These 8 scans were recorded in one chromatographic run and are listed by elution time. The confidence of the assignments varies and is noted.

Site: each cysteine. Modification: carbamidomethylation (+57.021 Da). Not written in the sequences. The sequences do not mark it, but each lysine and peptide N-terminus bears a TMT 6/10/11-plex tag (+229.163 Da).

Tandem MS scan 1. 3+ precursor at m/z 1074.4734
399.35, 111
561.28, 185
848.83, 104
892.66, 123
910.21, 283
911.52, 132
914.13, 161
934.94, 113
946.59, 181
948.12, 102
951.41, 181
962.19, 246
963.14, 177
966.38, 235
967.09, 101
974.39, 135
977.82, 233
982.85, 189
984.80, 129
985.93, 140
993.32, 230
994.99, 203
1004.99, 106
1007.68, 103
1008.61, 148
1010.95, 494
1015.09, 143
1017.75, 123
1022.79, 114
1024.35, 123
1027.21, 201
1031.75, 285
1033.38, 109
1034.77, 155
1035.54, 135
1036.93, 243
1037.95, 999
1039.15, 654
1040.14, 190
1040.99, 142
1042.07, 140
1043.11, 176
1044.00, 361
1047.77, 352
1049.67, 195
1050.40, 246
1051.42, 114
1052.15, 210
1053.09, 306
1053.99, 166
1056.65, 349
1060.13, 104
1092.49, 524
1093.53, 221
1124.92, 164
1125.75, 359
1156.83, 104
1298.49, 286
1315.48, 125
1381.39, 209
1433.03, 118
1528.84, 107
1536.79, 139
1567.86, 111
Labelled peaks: 561.28: y6, 1010.95: y10, 1381.39: y13, 962.19: y18++, 1044.00: y19++, 1092.49: y20++, 1156.83: y21++, 910.21: b6, 1298.49: b9, 984.80: b15++, 993.32: y10-H2O
Candidate sequences:
- QSSYSQQPYNNQGQ(deam)QQNM(ox)ESSGSQGGR | 10%
- QSSYSQQPYNN(deam)QGQQQNM(ox)ESSGSQGGR | 10%
- QSSYSQQPYNNQGQQQN(deam)M(ox)ESSGSQGGR | 10%
- QSSYSQQPYN(deam)NQGQQQNM(ox)ESSGSQGGR | 10%
These differ only in where the modification sits.

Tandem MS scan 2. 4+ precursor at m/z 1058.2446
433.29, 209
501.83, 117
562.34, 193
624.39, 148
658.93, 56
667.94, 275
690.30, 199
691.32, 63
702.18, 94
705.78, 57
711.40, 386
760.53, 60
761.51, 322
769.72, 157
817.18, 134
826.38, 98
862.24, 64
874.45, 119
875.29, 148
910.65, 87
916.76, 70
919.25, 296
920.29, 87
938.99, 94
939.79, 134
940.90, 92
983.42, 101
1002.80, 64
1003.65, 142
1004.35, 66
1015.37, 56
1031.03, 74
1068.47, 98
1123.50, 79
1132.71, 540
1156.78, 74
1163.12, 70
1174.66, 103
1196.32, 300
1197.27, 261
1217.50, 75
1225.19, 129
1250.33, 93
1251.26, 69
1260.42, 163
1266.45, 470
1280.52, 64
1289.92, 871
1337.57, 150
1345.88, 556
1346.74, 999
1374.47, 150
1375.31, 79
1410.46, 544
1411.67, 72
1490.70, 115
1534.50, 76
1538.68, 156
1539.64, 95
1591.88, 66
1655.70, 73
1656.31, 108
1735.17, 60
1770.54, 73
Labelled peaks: 433.29: y2, 562.34: y3, 690.30: y4, 761.51: y5, 705.78: y11++, 1538.68: y13, 769.72: y13++, 826.38: y14++, 983.42: y17++, 1002.80: b6, 501.83: b6++, 624.39: b9++, 667.94: b10++, 711.40: b11++, 875.29: b14++, 939.79: b15++, 1068.47: b17++, 1132.71: b18++, 1196.32: b19++, 1225.19: b20++, 1289.92: b21++, 1345.88: b22++, 1374.47: b23++, 1655.70: b28++, 1735.17: b30++, 1770.54: b31++, 1123.50: b18-H2O++, 1280.52: b21-H2O++, 919.25: y7 or y16++, 1337.57: b22-NH3++ or b22-H2O++, 1410.46: y11 or b24++, 691.32: y4 isotope, 1539.64: y13 isotope
Candidate sequences:
- KEGGGDSSASSPTEEEQEQGEIGACSDEGTAQEGK as its M+1 isotope | 90%
- KEGGGDSSASSPTEEEQ(deam)EQGEIGACSDEGTAQEGK | 5%
The 1 Da shift has two readings: isotope or deamidation.
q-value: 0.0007

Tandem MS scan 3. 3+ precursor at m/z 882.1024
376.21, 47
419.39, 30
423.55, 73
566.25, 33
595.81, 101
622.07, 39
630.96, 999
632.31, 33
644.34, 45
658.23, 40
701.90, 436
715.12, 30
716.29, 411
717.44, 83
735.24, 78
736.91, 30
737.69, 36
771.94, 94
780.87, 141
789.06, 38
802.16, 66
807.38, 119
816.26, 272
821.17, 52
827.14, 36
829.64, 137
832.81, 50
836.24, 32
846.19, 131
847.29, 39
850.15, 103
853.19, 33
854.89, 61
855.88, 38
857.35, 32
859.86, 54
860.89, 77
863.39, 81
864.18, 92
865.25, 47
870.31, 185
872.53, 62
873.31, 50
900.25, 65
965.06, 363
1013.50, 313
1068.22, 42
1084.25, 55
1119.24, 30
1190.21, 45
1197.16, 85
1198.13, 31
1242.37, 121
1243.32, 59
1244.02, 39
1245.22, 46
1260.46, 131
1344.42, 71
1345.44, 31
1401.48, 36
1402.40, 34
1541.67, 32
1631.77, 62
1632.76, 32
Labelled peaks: 376.21: y1, 716.29: y4, 1084.25: y8, 1242.37: y10, 846.19: b5, 1190.21: b9, 595.81: b9++, 644.34: b10++, 701.90: b11++, 780.87: b13++, 1631.77: b14, 816.26: b14++, 965.06: b17++, 771.94: b13-H2O++, 807.38: b14-H2O++, 1013.50: y7 or b18++, 717.44: y4 isotope, 847.29: b5 isotope, 1243.32: y10 isotope, 1632.76: b14 isotope
Candidate sequences:
- ESREN(deam)GGTEPDASAPAEPGWK | 90%
Precursor mass error: +1.3 ppm | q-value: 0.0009

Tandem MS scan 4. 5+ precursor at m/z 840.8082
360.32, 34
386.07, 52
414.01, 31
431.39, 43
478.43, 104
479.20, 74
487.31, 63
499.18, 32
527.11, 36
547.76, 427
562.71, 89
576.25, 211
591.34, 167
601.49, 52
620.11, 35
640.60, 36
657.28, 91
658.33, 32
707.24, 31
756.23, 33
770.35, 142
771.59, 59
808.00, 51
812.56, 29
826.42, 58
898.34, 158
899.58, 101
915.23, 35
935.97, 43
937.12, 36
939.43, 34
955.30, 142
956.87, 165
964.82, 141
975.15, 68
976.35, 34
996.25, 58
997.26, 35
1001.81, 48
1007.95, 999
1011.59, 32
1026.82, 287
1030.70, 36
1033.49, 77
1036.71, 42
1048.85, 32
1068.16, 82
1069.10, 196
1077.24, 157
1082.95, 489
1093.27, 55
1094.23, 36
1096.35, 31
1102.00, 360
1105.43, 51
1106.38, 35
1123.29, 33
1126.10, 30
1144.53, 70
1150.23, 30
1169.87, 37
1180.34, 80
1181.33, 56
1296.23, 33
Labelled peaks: 826.42: y8, 547.76: y11++, 576.25: y12++, 1126.10: y24++, 1007.95: y29+++, 1026.82: y30+++, 1082.95: y32+++, 1102.00: y33+++, 487.31: b3, 657.28: b5, 770.35: b6, 898.34: b7, 955.30: b8, 478.43: b8++, 1180.34: b11, 1105.43: b10-H2O, 658.33: b5 isotope, 1181.33: b11 isotope
Candidate sequences:
- AGEP(ox)GLQGPAGP(ox)P(ox)GEKGEP(ox)GDDGP(ox)SGAEGPP(ox)GPQGLAGQR | 30%

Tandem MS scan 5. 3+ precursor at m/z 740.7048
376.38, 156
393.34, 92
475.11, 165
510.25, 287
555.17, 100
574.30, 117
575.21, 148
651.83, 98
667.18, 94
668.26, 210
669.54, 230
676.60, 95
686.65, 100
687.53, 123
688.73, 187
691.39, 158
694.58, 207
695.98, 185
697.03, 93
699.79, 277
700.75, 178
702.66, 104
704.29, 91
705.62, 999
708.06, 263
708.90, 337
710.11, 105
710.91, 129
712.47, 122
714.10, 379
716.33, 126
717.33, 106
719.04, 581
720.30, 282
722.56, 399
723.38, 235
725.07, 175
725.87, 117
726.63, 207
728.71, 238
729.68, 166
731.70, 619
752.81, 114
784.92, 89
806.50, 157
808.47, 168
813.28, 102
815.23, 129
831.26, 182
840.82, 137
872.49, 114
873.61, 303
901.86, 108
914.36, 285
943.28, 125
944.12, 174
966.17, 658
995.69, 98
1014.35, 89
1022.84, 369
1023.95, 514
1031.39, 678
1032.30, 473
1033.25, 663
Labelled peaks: 475.11: y4, 574.30: y8++, 840.82: y12++, 914.36: y13++, 393.34: b1, 668.26: b3, 873.61: b10++, 901.86: b11++, 1023.95: b13++
Candidate sequences:
- YFQFQ(deam)EEGKEGENR | 40%
- YFQFQEEGKEGEN(deam)R | 30%
- YFQ(deam)FQEEGKEGENR | 15%
These differ only in where the modification sits.

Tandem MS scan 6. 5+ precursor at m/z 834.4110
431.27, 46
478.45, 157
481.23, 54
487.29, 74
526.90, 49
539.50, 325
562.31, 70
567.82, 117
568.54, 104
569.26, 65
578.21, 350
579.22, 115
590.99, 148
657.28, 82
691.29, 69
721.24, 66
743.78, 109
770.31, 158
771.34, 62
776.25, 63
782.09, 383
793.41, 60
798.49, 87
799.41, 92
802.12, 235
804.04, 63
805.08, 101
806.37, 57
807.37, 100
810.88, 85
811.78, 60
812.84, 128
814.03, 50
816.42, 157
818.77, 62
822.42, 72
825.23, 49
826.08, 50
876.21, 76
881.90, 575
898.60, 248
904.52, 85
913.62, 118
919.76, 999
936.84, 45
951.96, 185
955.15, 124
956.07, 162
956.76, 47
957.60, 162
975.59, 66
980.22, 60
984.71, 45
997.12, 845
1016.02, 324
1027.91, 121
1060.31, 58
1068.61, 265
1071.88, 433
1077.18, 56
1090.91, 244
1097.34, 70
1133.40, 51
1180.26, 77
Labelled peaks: 431.27: y4, 539.50: y11++, 567.82: y12++, 997.12: y29+++, 1016.02: y30+++, 1071.88: y32+++, 1090.91: y33+++, 487.29: b3, 657.28: b5, 770.31: b6, 975.59: b16++, 1068.61: b18++, 771.34: b6 isotope
Candidate sequences:
- AGEP(ox)GLQGPAGP(ox)P(ox)GEKGEP(ox)GDDGPSGAEGPPGPQGLAGQR | 25%

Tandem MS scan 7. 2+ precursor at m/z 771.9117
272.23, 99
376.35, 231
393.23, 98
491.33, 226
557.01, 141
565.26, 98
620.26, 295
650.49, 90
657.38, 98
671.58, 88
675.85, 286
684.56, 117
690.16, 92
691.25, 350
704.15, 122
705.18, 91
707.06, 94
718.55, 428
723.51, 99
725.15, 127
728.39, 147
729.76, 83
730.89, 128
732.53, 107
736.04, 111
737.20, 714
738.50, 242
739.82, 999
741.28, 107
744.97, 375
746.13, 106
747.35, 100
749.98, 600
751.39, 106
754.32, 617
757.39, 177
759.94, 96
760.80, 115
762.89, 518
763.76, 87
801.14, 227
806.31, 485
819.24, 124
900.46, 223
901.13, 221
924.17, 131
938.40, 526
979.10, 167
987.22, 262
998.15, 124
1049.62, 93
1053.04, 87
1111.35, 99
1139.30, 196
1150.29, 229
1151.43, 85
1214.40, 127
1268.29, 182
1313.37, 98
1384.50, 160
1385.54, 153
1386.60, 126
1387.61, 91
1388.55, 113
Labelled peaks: 806.31: y7, 1049.62: y9, 1150.29: y10, 393.23: b1, 737.20: b4, 1111.35: b7, 762.89: p-H2O++, 1151.43: y10 isotope
Candidate sequences:
- YTQN(deam)NFITGVR | 90%
Precursor mass error: +3.1 ppm | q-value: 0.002

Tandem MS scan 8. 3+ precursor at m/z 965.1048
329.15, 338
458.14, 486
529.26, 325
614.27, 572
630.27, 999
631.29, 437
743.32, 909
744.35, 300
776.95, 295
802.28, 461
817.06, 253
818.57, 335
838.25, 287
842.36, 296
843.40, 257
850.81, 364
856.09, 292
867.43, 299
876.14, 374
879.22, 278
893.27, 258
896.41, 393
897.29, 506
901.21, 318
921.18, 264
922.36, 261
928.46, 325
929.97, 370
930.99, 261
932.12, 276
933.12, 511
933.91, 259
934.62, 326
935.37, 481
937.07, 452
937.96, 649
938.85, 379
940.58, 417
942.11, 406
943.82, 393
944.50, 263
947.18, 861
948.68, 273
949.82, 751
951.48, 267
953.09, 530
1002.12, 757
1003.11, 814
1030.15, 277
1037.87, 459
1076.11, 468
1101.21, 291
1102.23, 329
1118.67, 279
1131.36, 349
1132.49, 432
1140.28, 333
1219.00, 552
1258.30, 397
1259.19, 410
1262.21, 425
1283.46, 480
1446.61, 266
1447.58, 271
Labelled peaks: 329.15: y3, 458.14: y4, 614.27: y6, 743.32: y7, 842.36: y8, 1446.61: y13, 1132.49: y20++, 529.26: b3, 630.27: b4, 1447.58: b11, 817.06: b13++, 897.29: b14++, 1076.11: b17++, 1140.28: b18++, 1219.00: b20++, 1283.46: b21++, 1131.36: b8 or b18-H2O++, 631.29: b4 isotope, 744.35: y7 isotope
Candidate sequences:
- GIETPQ(deam)CDQSTGQCVCVEGVEGPR | 70%
- GIETPQCDQSTGQ(deam)CVCVEGVEGPR | 15%
- GIETPQCDQ(deam)STGQCVCVEGVEGPR | 10%
These differ only in where the modification sits.

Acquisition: Organism(s): Homo sapiens. The sample: run type: fraction series; material: hiPSC-derived pancreatic endocrine cells and adult pancreatic islets (mixed in TMT pool); extract: basic pH reversed-phase peptide fraction. Digestion enzyme: trypsin. The instrument in this experiment was Orbitrap Fusion; ions were fragmented by CID. Fragments were measured at unit resolution, so match them within 0.5 m/z.